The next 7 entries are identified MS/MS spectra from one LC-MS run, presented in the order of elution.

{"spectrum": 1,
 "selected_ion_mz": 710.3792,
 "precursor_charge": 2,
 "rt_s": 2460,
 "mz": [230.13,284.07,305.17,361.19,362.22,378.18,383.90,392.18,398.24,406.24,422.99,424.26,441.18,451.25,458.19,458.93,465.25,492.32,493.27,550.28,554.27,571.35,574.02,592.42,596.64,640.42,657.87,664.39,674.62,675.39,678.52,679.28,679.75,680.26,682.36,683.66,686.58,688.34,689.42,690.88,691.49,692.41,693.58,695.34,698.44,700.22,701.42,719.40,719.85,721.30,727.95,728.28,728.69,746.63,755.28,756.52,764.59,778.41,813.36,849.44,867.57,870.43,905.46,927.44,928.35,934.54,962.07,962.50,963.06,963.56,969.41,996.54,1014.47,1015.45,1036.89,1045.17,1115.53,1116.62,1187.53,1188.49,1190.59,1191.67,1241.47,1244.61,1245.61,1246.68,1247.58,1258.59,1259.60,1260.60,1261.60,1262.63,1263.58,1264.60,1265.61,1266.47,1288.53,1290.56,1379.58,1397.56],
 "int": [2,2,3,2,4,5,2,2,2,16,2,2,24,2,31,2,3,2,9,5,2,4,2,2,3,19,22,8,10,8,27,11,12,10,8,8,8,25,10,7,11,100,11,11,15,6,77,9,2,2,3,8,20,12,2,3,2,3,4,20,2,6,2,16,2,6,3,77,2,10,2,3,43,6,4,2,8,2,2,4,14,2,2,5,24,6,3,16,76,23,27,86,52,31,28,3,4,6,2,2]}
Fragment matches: y(3) (361.19), y(4) (458.19), y(5) (571.35), y(8) (756.52), y(9) (813.36), y(10) (870.43), y(11) (927.44), y(12) (1014.47), b(1) (406.24), b(2) (493.27), b(3) (550.28), b(5) (664.39), b(6) (721.30), b(7) (778.41), b(8) (849.44), b(9) (962.50), b(11) (1116.62), b(12) (1245.61), y(4)-NH3 (441.18), y(5)-NH3 (554.27), y(7)-NH3 (682.36), y(12)-H2O (996.54), a(1) (378.18), a(2) (465.25), a(9) (934.54), precursor-H2O(2+) (701.42), y(11)+i (928.35), y(12)+i (1015.45), b(12)+i (1246.68)
Interpretation: (tmtpro)-TSGGGGGALPGER (almost certain, 99%)
Chemical formula: C52[13C]7H99N17[15N]2O21
Error: +0.0 ppm
Bonds covered: 12 of 12
Species: Streptomyces formicae
Measured neutral mass: 1418.744 Da

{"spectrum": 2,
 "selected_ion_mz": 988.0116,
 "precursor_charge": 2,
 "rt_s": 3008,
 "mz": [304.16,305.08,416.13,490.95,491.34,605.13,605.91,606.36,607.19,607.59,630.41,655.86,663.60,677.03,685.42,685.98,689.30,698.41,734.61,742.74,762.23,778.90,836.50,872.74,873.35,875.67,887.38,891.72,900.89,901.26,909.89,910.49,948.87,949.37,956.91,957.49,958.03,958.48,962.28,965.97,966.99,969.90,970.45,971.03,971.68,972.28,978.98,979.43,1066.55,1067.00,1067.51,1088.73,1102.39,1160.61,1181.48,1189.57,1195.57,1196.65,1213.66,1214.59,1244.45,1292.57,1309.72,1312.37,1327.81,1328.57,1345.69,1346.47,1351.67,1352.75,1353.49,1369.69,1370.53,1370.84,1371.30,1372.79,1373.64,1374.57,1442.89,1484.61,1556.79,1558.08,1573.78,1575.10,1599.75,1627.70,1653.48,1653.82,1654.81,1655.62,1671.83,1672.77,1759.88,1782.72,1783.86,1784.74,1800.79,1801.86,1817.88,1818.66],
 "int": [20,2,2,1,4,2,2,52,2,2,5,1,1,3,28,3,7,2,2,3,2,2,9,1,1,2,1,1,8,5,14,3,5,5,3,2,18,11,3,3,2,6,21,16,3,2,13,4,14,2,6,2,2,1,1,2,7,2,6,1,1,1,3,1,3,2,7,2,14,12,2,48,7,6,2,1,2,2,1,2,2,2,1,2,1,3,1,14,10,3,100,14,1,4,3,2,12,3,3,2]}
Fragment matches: y(2) (304.16), y(5) (630.41), y(10) (1213.66), y(12) (1369.69), y(12)(2+) (685.42), y(13) (1484.61), b(2) (491.34), b(3) (606.36), b(5) (762.23), b(9) (1189.57), b(10) (1345.69), b(12) (1556.79), b(12)(2+) (778.90), b(13) (1671.83), b(13)(2+) (836.50), b(14) (1800.79), b(14)(2+) (900.89), y(10)-H2O (1195.57), y(12)-H2O (1351.67), b(10)-H2O (1327.81), b(13)-H2O (1653.82), precursor-H2O(2+) (978.98), b(3)+i (607.19), y(10)+i (1214.59), y(12)-H2O+i (1352.75), y(12)+i (1370.53), b(13)+i (1672.77), b(14)+i (1801.86)
Interpretation: (tmtpro)-GEDGVLNVTRPNDER (almost certain, 99%)
Chemical formula: C75[13C]7H136N24[15N]2O30
Error: -0.2 ppm
Bonds covered: 8 of 14
Species: Streptomyces formicae
Measured neutral mass: 1974.009 Da

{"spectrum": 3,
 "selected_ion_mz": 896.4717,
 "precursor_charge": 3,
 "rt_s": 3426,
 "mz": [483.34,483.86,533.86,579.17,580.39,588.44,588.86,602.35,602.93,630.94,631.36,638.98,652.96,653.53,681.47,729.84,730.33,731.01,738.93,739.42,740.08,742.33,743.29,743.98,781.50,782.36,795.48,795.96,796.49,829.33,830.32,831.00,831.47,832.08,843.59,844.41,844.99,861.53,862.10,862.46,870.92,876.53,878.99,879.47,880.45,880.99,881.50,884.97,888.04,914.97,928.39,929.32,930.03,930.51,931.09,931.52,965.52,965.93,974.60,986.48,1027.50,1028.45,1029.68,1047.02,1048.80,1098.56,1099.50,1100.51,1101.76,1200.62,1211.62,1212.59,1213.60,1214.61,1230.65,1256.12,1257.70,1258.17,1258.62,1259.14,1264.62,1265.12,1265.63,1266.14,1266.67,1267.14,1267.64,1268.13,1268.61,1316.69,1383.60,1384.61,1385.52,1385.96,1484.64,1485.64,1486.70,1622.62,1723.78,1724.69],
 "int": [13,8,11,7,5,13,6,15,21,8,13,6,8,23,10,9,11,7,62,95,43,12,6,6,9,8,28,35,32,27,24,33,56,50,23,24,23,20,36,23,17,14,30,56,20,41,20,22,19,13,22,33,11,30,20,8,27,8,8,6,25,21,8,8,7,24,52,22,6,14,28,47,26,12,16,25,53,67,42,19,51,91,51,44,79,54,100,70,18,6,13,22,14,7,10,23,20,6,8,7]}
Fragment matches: y(4) (579.17), y(5) (742.33), y(6) (829.33), y(7) (928.39), y(8) (1027.50), y(9) (1098.56), y(10) (1211.62), y(12) (1383.60), y(13) (1484.64), y(15)(2+) (862.10), b(3) (965.52), b(3)(2+) (483.34), b(4)(2+) (533.86), b(5)(2+) (602.35), b(6)(2+) (652.96), b(7)(2+) (681.47), b(8)(2+) (738.93), b(9)(2+) (795.48), b(10)(2+) (831.47), b(11)(2+) (880.99), b(12)(2+) (930.03), b(4)-H2O (1048.80), y(5)+i (743.29), y(8)+i (1028.45)
Interpretation: (tmtpro)-K(tmtpro)VETHTGDIAVVSYC(cam)EDR (highly likely, 90%)
Chemical formula: C103[13C]14H189N27[15N]4O38S
Error: +1.9 ppm
Bonds covered: 12 of 17
Species: Streptomyces formicae
Measured neutral mass: 2686.393 Da

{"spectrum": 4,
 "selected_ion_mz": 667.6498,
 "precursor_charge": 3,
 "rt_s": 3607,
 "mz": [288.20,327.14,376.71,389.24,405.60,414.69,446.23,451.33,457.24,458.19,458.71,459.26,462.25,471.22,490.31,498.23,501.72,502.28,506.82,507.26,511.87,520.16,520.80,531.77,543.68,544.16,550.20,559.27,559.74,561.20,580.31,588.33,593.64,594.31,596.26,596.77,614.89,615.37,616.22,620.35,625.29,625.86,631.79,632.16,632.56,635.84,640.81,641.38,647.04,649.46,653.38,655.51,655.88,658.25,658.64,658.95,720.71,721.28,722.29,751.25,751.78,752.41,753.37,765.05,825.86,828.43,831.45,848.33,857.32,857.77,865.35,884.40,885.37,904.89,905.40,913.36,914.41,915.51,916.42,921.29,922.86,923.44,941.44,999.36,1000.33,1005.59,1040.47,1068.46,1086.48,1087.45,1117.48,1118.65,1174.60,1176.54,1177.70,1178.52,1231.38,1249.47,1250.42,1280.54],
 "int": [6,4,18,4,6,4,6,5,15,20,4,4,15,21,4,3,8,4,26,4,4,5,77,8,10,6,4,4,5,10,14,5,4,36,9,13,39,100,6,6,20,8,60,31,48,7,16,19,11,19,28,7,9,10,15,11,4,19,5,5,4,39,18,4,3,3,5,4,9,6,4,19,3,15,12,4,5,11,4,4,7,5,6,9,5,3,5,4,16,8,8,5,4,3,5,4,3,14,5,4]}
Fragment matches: y(2) (288.20), y(3) (389.24), y(4) (446.23), y(5) (561.20), y(6) (721.28), y(7) (884.40), y(8) (999.36), y(9) (1086.48), y(9)(2+) (543.68), y(10) (1249.47), b(2) (490.31), b(3) (653.38), b(4) (752.41), b(4)(2+) (376.71), b(5) (915.51), b(7) (1117.48), b(7)(2+) (559.27), b(8) (1280.54), b(8)(2+) (640.81), b(12)(2+) (857.32), y(9)-H2O (1068.46), b(8)-H2O(2+) (631.79), b(13)-H2O(2+) (904.89), a(2) (462.25), y(10)(2+) or a(3) (625.29), y(6)+i (722.29), b(4)+i (753.37), y(7)+i (885.37), b(5)+i (916.42), y(8)+i (1000.33), y(9)+i (1087.45), b(7)+i (1118.65), y(10)+i (1250.42)
Interpretation: (tmtpro)-GQYVYSDYC(cam)DGTIR (almost certain, 99%)
Chemical formula: C81[13C]7H130N20[15N]2O29S
Error: +0.3 ppm
Bonds covered: 11 of 13
Species: Streptomyces formicae
Measured neutral mass: 1999.928 Da

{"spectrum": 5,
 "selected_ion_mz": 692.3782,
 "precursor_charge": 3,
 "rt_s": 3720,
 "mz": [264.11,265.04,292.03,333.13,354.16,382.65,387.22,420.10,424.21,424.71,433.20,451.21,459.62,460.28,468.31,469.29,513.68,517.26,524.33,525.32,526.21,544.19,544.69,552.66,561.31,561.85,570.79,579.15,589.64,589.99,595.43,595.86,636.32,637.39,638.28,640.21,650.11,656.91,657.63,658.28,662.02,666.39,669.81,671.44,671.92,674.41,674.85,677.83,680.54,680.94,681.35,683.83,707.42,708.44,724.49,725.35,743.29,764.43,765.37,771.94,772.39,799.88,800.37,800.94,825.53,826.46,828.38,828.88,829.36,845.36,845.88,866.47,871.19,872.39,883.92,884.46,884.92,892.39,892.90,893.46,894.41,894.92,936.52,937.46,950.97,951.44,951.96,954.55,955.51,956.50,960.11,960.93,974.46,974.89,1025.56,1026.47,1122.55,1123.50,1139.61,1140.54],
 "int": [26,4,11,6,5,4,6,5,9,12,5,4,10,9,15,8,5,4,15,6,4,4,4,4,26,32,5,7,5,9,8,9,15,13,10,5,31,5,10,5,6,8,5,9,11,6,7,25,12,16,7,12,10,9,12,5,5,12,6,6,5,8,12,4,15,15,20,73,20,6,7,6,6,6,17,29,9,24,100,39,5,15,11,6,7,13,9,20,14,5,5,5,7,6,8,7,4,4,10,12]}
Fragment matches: y(3) (387.22), y(4) (524.33), y(5) (637.39), y(6) (724.49), y(7) (825.53), y(8) (954.55), y(9) (1025.56), y(10) (1139.61), b(1) (468.31), b(3) (636.32), b(4) (707.42), b(5) (764.43), b(7) (936.52), b(15)(2+) (894.92), b(16)(2+) (950.97), b(9)(2+) or y(10)-H2O(2+) (561.31), y(4)+i (525.32), y(6)+i (725.35), b(5)+i (765.37), b(7)+i (937.46), y(8)+i (955.51)
Interpretation: (tmtpro)-YPAAGTANAETSLHVLR (almost certain, 99%)
Chemical formula: C85[13C]7H148N24[15N]2O28
Error: -0.2 ppm
Bonds covered: 14 of 16
Species: Streptomyces formicae
Measured neutral mass: 2074.113 Da

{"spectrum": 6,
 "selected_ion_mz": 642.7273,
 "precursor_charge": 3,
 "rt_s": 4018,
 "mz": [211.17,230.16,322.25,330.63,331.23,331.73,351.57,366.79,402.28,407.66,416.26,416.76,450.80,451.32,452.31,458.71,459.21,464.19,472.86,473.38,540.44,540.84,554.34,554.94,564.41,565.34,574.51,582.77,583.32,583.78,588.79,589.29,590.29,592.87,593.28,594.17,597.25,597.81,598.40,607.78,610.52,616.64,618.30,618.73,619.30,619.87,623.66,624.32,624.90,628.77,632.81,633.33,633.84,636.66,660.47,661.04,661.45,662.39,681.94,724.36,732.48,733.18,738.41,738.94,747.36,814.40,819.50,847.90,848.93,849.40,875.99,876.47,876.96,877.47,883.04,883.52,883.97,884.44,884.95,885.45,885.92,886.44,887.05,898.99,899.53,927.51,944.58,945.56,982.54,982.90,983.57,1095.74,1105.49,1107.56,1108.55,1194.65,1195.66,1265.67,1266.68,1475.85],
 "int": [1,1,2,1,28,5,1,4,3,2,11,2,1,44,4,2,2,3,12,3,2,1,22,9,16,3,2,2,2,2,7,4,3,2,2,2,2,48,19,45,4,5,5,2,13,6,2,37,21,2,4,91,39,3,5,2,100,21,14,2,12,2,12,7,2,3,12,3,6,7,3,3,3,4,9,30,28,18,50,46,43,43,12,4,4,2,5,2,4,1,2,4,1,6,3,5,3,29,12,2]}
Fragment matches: y(1) (451.32), y(2) (564.41), y(3) (661.45), y(3)(2+) (331.23), y(4) (732.48), y(4)(2+) (366.79), y(5) (819.50), y(6) (982.54), y(7) (1095.74), b(4)(2+) (416.26), b(5) (944.58), b(5)(2+) (472.86), b(6) (1107.56), b(6)(2+) (554.34), b(7) (1194.65), b(7)(2+) (597.81), b(8) (1265.67), b(8)(2+) (633.33), b(9)(2+) (681.94), b(10) (1475.85), b(10)(2+) (738.41), b(4)-NH3 (814.40), b(8)-H2O(2+) (624.32), y(1)+i (452.31), y(2)+i (565.34), y(3)+i (662.39), b(5)+i (945.56), b(6)+i (1108.55), b(7)+i (1195.66), b(8)+i (1266.68)
Interpretation: (tmtpro)-RLQEIYSAPIK(tmtpro) (almost certain, 99%)
Chemical formula: C76[13C]14H150N18[15N]4O23
Error: +0.3 ppm
Bonds covered: 7 of 10
Species: Streptomyces formicae
Measured neutral mass: 1925.160 Da

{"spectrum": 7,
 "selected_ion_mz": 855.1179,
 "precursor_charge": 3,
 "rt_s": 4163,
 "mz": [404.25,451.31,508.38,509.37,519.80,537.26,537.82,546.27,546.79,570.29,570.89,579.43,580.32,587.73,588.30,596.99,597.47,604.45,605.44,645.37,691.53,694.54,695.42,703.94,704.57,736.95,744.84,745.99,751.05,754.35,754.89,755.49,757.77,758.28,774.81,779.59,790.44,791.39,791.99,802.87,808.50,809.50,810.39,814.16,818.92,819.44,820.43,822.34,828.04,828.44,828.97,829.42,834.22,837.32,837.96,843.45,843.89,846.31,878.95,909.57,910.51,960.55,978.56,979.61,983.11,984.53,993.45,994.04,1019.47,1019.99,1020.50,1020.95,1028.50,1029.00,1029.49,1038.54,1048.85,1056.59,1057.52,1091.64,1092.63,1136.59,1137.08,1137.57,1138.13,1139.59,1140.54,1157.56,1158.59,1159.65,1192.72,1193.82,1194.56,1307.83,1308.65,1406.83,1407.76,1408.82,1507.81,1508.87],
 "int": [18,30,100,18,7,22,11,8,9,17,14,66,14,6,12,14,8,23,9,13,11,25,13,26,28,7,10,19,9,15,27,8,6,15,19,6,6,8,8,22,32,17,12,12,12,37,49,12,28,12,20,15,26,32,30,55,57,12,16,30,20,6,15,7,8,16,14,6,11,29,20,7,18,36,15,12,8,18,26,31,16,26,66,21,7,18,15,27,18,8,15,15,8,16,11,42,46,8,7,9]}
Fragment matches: y(1) (451.31), y(2) (508.38), y(3) (579.43), y(4) (694.54), y(5) (808.50), y(6) (909.57), y(7) (1056.59), y(8) (1157.56), y(11)(2+) (736.95), y(13)(2+) (843.89), b(1) (404.25), b(3) (604.45), b(4) (691.53), b(5) (820.43), b(7) (978.56), b(8) (1091.64), b(9) (1192.72), b(9)(2+) (596.99), b(10) (1307.83), b(11) (1406.83), b(11)(2+) (703.94), b(12) (1507.81), b(12)(2+) (754.35), b(13)(2+) (828.04), b(14)(2+) (878.95), b(17)(2+) (1029.00), b(18)(2+) (1057.52), y(5)-H2O (790.44), y(7)-H2O (1038.54), y(8)-H2O (1139.59), b(7)-H2O (960.55), b(10)-H2O(2+) (645.37), b(13)-H2O(2+) (818.92), y(2)+i (509.37), y(3)+i (580.32), b(3)+i (605.44), y(4)+i (695.42), y(5)+i (809.50), y(6)+i (910.51), b(7)+i (979.61), b(8)+i (1092.63), y(8)+i (1158.59), b(10)+i (1308.65), b(11)+i (1407.76)
Interpretation: (tmtpro)-VTVSEGTLTDVTM(ox)TNDAGK(tmtpro) (almost certain, 99%)
Chemical formula: C95[13C]14H185N23[15N]4O40S
Error: -1.0 ppm
Bonds covered: 17 of 18
Species: Streptomyces formicae
Measured neutral mass: 2562.332 Da

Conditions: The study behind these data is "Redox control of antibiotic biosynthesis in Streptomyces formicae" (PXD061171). The biological material was derived from Streptomyces formicae. The study examines how the formicamycin biosynthetic gene cluster in Streptomyces formicae is regulated by its pathway-specific regulators, including the redox-sensitive MarR-family repressor ForJ. Whole-cell proteomics compared wild type with a forJ deletion mutant grown on solid medium, using TMT16plex multiplexing with high-pH reversed-phase fractionation. Digested with trypsin. Mass spectrometer Orbitrap Eclipse, fragmentation CID. The fragment scans are low resolution (about ±0.5 m/z).